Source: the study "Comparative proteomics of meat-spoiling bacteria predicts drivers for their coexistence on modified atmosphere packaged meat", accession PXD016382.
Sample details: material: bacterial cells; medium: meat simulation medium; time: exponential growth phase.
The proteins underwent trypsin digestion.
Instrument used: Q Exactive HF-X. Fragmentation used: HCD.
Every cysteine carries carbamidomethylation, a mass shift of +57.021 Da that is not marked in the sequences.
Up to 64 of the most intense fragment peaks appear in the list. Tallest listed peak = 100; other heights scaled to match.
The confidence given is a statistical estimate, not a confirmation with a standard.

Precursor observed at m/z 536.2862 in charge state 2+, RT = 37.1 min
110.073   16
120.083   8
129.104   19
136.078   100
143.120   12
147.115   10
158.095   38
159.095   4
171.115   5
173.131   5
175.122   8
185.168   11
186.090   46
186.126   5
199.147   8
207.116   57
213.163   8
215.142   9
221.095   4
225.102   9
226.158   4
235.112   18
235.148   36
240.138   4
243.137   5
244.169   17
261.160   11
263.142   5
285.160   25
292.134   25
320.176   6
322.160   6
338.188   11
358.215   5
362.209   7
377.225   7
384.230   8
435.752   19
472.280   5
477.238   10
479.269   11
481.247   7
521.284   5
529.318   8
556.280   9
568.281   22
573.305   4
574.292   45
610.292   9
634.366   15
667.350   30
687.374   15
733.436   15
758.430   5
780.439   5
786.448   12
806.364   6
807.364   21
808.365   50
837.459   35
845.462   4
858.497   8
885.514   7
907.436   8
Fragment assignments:
147.115 y1
261.160 y2
481.247 y4
568.281 y5
667.350 y6
780.439 y7
837.459 y8
235.112 b2
292.134 b3
129.104 y1-H2O
907.436 b9-H2O
207.116 a2
136.078 imm. Y
Matches: {"AYGIVSGYNK": "almost certain, 99%"}
Modifications: none
Molecular formula: C49H74N12O15
Precursor mass error: +17.0 ppm
Intensity explained: 36%
Bond coverage: 7 of 9
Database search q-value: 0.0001
Protein: Cell shape-determining protein MreC (mreC, A0A1D2KDT8)
Location: 195-204
Protein's organism: Brochothrix thermosphacta
Measured neutral mass: 1070.558 Da